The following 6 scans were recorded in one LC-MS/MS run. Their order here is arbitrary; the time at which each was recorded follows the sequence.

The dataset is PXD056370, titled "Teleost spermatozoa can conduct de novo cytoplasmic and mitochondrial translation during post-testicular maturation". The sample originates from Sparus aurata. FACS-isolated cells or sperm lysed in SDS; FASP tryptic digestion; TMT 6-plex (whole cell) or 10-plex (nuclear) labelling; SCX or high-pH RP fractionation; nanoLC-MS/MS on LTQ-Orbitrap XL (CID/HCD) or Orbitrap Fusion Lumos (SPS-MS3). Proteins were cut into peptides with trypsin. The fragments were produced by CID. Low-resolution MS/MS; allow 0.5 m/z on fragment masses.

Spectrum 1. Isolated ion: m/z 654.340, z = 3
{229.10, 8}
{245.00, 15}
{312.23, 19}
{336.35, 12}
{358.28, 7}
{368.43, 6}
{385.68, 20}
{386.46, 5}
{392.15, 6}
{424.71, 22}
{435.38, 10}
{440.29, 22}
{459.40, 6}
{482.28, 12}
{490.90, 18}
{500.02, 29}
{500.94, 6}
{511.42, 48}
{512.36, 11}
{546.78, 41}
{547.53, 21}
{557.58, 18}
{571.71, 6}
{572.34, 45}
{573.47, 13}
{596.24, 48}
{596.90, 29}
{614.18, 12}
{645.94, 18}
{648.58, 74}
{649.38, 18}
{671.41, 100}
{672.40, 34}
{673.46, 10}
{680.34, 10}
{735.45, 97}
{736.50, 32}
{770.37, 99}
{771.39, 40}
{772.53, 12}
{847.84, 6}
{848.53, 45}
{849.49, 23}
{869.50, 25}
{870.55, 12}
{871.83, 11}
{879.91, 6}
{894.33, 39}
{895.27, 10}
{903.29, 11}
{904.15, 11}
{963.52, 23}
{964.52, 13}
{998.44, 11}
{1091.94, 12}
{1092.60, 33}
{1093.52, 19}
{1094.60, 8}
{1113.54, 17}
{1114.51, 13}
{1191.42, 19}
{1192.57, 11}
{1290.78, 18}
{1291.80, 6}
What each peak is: 312.23 is y2, 440.29 is y3, 511.42 is y4, 671.41 is y5, 336.35 is y5(2+), 770.37 is y6, 385.68 is y6(2+), 869.50 is y7, 435.38 is y7(2+), 998.44 is y8, 500.02 is y8(2+), 1113.54 is y9, 557.58 is y9(2+), 614.18 is y10(2+), 459.40 is b3, 572.34 is b4, 735.45 is b5, 368.43 is b5(2+), 848.53 is b6, 963.52 is b7, 482.28 is b7(2+), 1092.60 is b8, 546.78 is b8(2+), 596.24 is b9(2+), 1290.78 is b10, 645.94 is b10(2+), 894.33 is b14(2+), 490.90 is y8-H2O(2+), 648.58 is prec-H2O(3+), 512.36 is y4 isotope, 573.47 is b4 isotope, 672.40 is y5 isotope, 736.50 is b5 isotope, 771.39 is y6 isotope, 849.49 is b6 isotope, 870.55 is y7 isotope, 964.52 is b7 isotope, 1093.52 is b8 isotope, 1114.51 is y9 isotope, 1291.80 is b10 isotope
Suggested sequence: (tmt)-ASALYIDEVVC(cam)AQHR - 99%
tR = 104.0 min

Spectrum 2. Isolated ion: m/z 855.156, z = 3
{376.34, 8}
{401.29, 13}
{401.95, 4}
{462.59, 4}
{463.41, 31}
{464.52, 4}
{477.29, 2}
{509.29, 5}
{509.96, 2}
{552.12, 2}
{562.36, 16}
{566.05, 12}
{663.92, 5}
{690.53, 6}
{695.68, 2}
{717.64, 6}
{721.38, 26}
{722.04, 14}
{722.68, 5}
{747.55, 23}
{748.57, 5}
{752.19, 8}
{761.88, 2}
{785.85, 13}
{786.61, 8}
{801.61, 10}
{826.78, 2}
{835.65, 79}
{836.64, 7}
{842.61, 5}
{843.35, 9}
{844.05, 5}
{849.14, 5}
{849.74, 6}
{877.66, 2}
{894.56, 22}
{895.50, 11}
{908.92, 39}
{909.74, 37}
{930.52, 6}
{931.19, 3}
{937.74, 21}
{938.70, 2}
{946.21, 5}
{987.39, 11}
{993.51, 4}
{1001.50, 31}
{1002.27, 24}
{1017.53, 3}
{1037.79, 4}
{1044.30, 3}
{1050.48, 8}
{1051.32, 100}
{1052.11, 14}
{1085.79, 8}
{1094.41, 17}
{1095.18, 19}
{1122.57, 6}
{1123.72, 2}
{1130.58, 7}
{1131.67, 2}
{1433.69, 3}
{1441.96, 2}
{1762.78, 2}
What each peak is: 376.34 is y1, 463.41 is y2, 690.53 is y4, 747.55 is y5, 894.56 is y6, 1122.57 is y8, 717.64 is y11(2+), 801.61 is b3, 401.29 is b3(2+), 1017.53 is b5, 509.29 is b5(2+), 566.05 is b6(2+), 663.92 is b8(2+), 1441.96 is b9, 721.38 is b9(2+), 785.85 is b10(2+), 835.65 is b11(2+), 908.92 is b12(2+), 937.74 is b13(2+), 1001.50 is b14(2+), 1051.32 is b15(2+), 1094.41 is b16(2+), 930.52 is y15-H2O(2+), 1085.79 is b16-H2O(2+), 464.52 is y2 isotope, 748.57 is y5 isotope, 895.50 is y6 isotope, 1123.72 is y8 isotope
Suggested sequence: (tmt)-K(tmt)VDSELPVDEVFGQVSK(tmt) - 99%
tR = 118.2 min

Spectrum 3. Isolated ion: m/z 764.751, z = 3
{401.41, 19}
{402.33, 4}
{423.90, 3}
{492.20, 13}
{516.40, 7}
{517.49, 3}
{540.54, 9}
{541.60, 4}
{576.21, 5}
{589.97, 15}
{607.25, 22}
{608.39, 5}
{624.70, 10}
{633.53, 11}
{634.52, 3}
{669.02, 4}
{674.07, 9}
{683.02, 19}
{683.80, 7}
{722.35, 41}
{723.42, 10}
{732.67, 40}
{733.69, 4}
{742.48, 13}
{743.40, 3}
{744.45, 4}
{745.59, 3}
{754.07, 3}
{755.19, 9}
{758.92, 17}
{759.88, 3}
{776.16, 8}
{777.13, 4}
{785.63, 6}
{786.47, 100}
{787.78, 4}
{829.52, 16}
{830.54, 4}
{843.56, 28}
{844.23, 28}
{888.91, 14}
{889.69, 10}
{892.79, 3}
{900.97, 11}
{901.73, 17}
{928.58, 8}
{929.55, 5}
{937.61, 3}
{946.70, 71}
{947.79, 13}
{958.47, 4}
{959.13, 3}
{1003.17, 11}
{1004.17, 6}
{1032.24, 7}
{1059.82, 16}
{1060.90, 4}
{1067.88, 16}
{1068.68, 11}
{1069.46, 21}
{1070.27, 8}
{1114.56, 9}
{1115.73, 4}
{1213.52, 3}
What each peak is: 401.41 is y3, 516.40 is y4, 742.48 is y6, 829.52 is y7, 928.58 is y8, 1114.56 is y10, 843.56 is y13(2+), 900.97 is y14(2+), 958.47 is y15(2+), 492.20 is b2, 607.25 is b3, 722.35 is b4, 540.54 is b5(2+), 589.97 is b6(2+), 683.02 is b8(2+), 732.67 is b9(2+), 776.16 is b10(2+), 888.91 is b12(2+), 946.70 is b13(2+), 1003.17 is b14(2+), 1059.82 is b15(2+), 674.07 is b8-H2O(2+), 633.53 is b7(2+) or y15-H2O(3+), 758.92 is prec-H2O(3+), 402.33 is y3 isotope, 517.49 is y4 isotope, 608.39 is b3 isotope, 723.42 is b4 isotope, 743.40 is y6 isotope, 830.54 is y7 isotope, 929.55 is y8 isotope, 1115.73 is y10 isotope
Suggested sequence: (tmt)-FDDDK(tmt)VSVVSPEDILR - 99%
tR = 118.9 min

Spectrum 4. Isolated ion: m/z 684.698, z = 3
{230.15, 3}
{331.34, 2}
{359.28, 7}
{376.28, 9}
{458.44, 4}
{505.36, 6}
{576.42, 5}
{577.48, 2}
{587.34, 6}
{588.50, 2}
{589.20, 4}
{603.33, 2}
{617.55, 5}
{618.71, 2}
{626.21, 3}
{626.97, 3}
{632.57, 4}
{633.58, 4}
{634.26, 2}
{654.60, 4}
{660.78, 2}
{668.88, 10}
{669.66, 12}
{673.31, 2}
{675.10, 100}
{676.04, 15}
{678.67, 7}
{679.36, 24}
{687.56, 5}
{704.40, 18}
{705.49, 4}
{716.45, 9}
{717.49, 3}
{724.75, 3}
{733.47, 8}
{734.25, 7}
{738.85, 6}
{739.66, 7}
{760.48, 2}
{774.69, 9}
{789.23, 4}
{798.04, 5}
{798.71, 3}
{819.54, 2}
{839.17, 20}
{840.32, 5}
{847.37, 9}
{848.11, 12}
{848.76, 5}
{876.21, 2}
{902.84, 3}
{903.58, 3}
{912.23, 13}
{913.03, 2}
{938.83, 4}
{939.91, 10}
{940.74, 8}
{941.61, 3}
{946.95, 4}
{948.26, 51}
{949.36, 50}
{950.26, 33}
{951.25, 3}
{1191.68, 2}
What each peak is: 376.28 is y1, 505.36 is y2, 576.42 is y3, 704.40 is y4, 819.54 is y5, 668.88 is y7(2+), 733.47 is y8(2+), 798.04 is y9(2+), 847.37 is y10(2+), 458.44 is b2, 587.34 is b3, 716.45 is b4, 617.55 is b6(2+), 675.10 is b7(2+), 738.85 is b8(2+), 774.69 is b9(2+), 839.17 is b10(2+), 577.48 is y3 isotope, 588.50 is b3 isotope, 705.49 is y4 isotope, 717.49 is b4 isotope
Suggested sequence: (tmt)-EVEEC(cam)K(tmt)DQAEK(tmt) - 99%
tR = 65.0 min

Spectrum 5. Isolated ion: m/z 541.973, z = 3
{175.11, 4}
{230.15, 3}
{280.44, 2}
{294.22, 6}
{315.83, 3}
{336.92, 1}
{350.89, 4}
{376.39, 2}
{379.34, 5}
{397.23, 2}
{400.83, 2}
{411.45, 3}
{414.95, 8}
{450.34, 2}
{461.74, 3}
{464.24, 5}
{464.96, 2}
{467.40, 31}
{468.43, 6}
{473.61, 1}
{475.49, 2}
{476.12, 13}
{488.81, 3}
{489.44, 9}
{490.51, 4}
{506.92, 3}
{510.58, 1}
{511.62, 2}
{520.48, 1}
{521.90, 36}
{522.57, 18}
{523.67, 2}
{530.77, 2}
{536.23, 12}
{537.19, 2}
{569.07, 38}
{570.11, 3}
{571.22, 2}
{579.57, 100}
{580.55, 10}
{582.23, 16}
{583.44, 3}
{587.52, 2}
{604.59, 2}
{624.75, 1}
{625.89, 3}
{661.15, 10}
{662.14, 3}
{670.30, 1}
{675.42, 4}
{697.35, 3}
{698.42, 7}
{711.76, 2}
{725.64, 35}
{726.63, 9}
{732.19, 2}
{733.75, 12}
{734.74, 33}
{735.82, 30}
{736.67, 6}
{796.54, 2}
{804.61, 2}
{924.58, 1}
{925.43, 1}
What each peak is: 175.11 is y1, 467.40 is y3, 582.23 is y4, 697.35 is y5, 796.54 is y6, 294.22 is b1(2+), 350.89 is b2(2+), 379.34 is b3(2+), 414.95 is b4(2+), 464.24 is b5(2+), 521.90 is b6(2+), 579.57 is b7(2+), 661.15 is b8(2+), 725.64 is b9(2+), 536.23 is prec-H2O(3+), 468.43 is y3 isotope
Suggested sequence: (tmt)-K(tmt)LGAVDDYER - 99%
tR = 75.2 min

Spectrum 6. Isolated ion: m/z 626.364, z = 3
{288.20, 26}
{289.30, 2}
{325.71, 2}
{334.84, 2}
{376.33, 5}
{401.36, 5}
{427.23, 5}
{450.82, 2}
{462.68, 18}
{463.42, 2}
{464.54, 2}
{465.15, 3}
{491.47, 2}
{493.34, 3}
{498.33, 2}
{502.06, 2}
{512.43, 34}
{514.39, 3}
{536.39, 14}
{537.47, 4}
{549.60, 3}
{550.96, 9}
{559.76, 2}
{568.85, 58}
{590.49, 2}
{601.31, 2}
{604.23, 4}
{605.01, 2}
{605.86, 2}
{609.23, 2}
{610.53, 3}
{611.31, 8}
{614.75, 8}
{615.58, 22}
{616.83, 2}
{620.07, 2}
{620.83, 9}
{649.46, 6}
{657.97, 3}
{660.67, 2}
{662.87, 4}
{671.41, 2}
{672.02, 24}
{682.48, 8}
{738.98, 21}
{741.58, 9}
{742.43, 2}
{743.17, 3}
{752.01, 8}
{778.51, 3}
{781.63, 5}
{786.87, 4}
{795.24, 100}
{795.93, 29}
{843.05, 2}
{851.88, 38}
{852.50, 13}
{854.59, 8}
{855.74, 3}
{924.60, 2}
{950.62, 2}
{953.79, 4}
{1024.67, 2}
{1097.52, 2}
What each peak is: 288.20 is y2, 401.36 is y3, 514.39 is y4, 741.58 is y6, 854.59 is y7, 953.79 is y8, 1024.67 is y9, 662.87 is y12(2+), 462.68 is b7(2+), 512.43 is b8(2+), 568.85 is b9(2+), 682.48 is b11(2+), 738.98 is b12(2+), 795.24 is b13(2+), 851.88 is b14(2+), 610.53 is y5-H2O, 611.31 is y5-NH3, 620.83 is prec-H2O(3+), 742.43 is y6 isotope, 855.74 is y7 isotope
Suggested sequence: (tmt)-HDADGQAVLLNLLLR - 99%
tR = 136.2 min